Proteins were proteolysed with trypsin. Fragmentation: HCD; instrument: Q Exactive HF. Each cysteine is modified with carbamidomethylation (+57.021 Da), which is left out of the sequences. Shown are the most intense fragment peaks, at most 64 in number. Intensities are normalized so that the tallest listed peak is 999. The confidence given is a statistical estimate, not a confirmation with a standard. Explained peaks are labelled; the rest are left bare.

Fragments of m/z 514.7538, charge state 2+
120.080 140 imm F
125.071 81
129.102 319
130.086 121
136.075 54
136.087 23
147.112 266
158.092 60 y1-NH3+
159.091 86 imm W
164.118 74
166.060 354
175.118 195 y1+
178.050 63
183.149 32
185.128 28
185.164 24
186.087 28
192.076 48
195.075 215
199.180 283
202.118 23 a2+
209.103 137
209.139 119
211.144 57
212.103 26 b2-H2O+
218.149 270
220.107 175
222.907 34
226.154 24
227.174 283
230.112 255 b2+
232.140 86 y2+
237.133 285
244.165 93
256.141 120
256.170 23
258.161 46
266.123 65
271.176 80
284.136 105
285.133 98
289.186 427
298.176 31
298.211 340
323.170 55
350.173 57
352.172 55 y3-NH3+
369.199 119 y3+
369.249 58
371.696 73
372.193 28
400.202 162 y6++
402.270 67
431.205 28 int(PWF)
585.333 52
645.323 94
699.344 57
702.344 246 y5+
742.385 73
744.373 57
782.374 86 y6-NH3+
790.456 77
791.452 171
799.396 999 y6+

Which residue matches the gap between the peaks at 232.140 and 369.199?
Between the peaks lies a gap of 137.059, matching histidine (H), for which the residue mass is 137.059.

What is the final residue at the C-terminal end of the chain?
R = arginine.

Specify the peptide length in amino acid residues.
8 residues in total.

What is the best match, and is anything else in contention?
TQPWFHGR
Match probability: 0.98
Lower-ranked matches: nothing close

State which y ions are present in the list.
y1, y2, y3, y5 and y6.